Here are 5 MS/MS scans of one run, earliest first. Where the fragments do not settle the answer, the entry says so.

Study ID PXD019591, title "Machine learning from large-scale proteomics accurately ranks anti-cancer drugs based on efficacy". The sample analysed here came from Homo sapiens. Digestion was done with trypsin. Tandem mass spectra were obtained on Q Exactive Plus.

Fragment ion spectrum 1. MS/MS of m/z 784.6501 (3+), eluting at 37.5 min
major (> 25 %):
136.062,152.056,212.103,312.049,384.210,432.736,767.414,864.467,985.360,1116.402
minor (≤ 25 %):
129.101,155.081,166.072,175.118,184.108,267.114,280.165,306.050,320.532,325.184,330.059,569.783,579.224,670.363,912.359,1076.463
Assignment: RTTSS[Phospho]ANNPNLMYQDEC[Carbamidomethyl]DR (confidence 0.30); else RTTS[Phospho]SANNPNLMYQDEC[Carbamidomethyl]DR (confidence 0.30); else RTT[Phospho]SSANNPNLMYQDEC[Carbamidomethyl]DR (confidence 0.15); else RT[Phospho]TSSANNPNLMYQDEC[Carbamidomethyl]DR (confidence 0.15)
Peaks accounted for (top candidate):
175.118 y1
325.184 int PNL
569.783 b11-H3PO4 2+
579.224 y4
912.359 b8
985.360 y7
1116.402 y8

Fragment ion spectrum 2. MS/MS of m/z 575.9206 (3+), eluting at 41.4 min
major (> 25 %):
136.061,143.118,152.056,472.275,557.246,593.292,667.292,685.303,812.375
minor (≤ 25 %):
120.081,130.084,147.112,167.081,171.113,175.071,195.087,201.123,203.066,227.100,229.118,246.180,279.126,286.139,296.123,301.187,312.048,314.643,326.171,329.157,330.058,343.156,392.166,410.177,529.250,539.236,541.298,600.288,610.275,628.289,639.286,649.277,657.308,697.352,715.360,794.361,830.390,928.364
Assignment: HGGTGFAGIDSSS[Phospho]PEVK (confidence 0.85); else HGGTGFAGIDS[Phospho]SSPEVK (confidence 0.05); else HGGTGFAGIDSS[Phospho]SPEVK (confidence 0.05)
Modifications: phosphorylation on S13; Backbone bonds with an ion: 9 of 16; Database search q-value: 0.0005; Termini: one end was not made by the enzyme
Peaks accounted for (top candidate):
120.081 immonium F
130.084 y1-NH3
143.118 int GI-CO
147.112 y1
171.113 int GI
175.071 int SS
195.087 b2
201.123 int ID-CO
203.066 int DS
227.100 int PE
229.118 int ID
246.180 y2
279.126 b6 2+
286.139 int GID
314.643 b7 2+
326.171 int PEV
343.156 b8 2+
392.166 b5-H2O
410.177 b5
472.275 y4
529.250 a6
539.236 b6-H2O
541.298 y5-H3PO4
557.246 b6
600.288 a7
610.275 b7-H2O
628.289 b7
657.308 a8
667.292 b8-H2O
685.303 b8
715.360 y7-H3PO4
830.390 y8-H3PO4
928.364 y8

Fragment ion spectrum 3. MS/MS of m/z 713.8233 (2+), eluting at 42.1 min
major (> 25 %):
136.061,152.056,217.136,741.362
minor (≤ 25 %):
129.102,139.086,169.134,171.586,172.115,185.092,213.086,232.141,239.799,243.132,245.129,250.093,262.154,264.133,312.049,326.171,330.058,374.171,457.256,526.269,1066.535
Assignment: MLETLSQS[Phospho]PQGR (confidence 0.45)
Peaks accounted for:
217.136 a2
232.141 y2
245.129 b2
374.171 b3
457.256 y4
526.269 y5-H3PO4
741.362 y7-H3PO4

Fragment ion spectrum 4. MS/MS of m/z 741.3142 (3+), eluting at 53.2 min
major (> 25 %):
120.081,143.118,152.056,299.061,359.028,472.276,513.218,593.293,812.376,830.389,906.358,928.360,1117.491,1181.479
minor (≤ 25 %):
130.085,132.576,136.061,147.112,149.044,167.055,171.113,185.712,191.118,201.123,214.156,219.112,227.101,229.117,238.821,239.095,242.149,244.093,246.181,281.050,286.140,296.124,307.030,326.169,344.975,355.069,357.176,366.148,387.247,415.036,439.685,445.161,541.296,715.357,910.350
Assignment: FAM[Oxidation]MHGGTGFAGIDSSS[Phospho]PEVK (confidence 0.90)
Modifications: oxidation on M3 and phosphorylation on S17; Backbone bonds with an ion: 8 of 20; Termini: one end was not made by the enzyme
Peaks accounted for:
120.081 immonium F
130.085 y1-NH3
143.118 int GI-CO
147.112 y1
171.113 int GI
191.118 a2
201.123 int ID-CO
219.112 b2
227.101 int PE
229.117 int ID
242.149 int AGI
246.181 y2
286.140 int GID
326.169 int PEV
357.176 int AGID
366.148 b3
472.276 y4
541.296 y5-H3PO4
715.357 y7-H3PO4
830.389 y8-H3PO4
906.358 b9
910.350 y8-H2O
928.360 y8
1117.491 b12-CH4SO
1181.479 b12

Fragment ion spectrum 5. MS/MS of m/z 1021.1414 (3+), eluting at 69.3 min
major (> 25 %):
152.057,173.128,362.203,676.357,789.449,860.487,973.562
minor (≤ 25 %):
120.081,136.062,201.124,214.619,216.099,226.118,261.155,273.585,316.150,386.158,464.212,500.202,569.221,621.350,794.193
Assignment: SIDSDSLGMEC[Carbamidomethyl]IISGSAS[Phospho]PTLAINTVTNK (confidence 0.60); else SIDSDSLGMEC[Carbamidomethyl]IISGS[Phospho]ASPTLAINTVTNK (confidence 0.10); else SIDSDSLGMEC[Carbamidomethyl]IIS[Phospho]GSASPTLAINTVTNK (confidence 0.10)
Peaks accounted for (top candidate):
173.128 a2
201.124 b2
216.099 int NT
261.155 y2
316.150 b3
362.203 y3
500.202 b5-H2O
676.357 y6
789.449 y7
860.487 y8
973.562 y9